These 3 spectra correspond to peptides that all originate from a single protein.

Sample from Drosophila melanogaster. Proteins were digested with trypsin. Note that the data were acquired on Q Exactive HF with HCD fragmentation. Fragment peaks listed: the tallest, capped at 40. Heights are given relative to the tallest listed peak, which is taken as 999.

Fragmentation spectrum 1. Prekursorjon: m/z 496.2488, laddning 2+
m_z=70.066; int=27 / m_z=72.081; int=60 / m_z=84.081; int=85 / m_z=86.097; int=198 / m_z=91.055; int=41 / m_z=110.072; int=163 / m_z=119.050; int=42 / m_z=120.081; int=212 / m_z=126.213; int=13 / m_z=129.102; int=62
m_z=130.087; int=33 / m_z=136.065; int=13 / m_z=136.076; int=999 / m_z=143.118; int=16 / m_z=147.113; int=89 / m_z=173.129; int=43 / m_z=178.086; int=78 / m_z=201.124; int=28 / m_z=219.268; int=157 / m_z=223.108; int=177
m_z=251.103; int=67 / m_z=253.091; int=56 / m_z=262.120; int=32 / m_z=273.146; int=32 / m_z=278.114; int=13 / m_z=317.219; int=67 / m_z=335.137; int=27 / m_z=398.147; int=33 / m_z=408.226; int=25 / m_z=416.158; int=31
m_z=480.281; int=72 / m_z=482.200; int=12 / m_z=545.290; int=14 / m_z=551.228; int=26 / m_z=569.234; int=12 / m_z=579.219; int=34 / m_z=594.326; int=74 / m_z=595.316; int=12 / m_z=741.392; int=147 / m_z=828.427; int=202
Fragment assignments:
y1 +K: 147.113
y3 +GI: 317.219
y4 +Y: 480.281
y5 +N: 594.326
y6 +F: 741.392
y7 +S: 828.427
b2 +YS: 251.103
y1-H2O: 129.102
y1-NH3: 130.087
a2: 223.108
internal FN: 262.120
internal NY: 278.114
internal NYG: 335.137
internal FNYG: 482.200
immonium K-NH3: 84.081
immonium L/I: 86.097
immonium F: 120.081
immonium Y: 136.076
Match: YSFNYGIK
Probability: 0.99

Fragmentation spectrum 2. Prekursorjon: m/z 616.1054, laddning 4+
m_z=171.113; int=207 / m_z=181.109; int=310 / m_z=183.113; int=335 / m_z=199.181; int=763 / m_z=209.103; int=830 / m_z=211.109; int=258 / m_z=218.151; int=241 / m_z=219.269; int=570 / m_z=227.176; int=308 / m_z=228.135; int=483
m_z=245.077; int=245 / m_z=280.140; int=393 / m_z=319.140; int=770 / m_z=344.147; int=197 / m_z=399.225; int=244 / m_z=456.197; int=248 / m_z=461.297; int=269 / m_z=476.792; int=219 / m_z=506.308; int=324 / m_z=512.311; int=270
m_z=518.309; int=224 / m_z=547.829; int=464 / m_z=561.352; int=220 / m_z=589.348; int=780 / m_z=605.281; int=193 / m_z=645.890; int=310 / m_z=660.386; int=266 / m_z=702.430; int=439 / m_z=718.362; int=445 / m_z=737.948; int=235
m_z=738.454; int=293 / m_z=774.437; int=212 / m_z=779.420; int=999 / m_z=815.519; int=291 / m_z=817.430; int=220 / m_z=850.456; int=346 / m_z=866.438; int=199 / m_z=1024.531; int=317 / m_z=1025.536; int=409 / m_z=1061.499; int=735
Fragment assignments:
y2 +HY: 319.140
y3 +H: 456.197
y6 +PLL: 779.420
y7 +A: 850.456
b2 +II: 227.176
b5 +AHA: 506.308
b7 +PV: 702.430
b8 +L: 815.519
b9++ +H: 476.792
b10++ +A: 512.311
b11++ +A: 547.829
b13++ +PV: 645.890
b15++ +LA: 737.948
a2: 199.181
internal AHA: 280.140
internal PVLHA: 518.309
internal PVLHAA: 589.348
b15++ isotope: 738.454
Match: IIAHAPVLHAAPVLAHAPLLHHY
Probability: 0.99

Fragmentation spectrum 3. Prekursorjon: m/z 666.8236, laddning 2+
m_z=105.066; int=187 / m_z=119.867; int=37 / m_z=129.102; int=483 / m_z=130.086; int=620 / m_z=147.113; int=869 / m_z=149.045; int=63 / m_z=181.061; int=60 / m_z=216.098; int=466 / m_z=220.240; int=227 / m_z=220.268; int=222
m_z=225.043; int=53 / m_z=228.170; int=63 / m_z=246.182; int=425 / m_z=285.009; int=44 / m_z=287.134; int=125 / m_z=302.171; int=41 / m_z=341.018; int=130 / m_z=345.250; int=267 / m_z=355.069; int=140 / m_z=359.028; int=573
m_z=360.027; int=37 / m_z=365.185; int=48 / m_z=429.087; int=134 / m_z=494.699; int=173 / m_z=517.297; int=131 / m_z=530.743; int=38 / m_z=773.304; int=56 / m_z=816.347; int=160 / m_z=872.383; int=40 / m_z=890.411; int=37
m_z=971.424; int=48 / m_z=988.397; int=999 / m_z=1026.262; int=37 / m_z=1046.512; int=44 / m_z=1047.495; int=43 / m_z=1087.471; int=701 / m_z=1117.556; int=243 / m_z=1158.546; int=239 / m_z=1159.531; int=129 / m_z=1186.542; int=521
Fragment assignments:
y1 +K: 147.113
y2 +V: 246.182
y3 +V: 345.250
y5 +GD: 517.297
y9: 1046.512
y10 +A: 1117.556
b2 +SQ: 216.098
b3 +A: 287.134
b7: 816.347
b9 +GD: 988.397
b9++: 494.699
b10 +V: 1087.471
b11 +V: 1186.542
y1-H2O: 129.102
y1-NH3: 130.086
y2-H2O: 228.170
a11: 1158.546
Match: SQAEERDGDVVK
Probability: 0.98

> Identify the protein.
GEO11286p1 (CG7072, Q5U126).

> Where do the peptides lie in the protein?
YSFNYGIK (52-59), SQAEERDGDVVK (68-79), IIAHAPVLHAAPVLAHAPLLHHY (116-138).

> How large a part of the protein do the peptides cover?
Of 138 residues, they cover 43 (31%).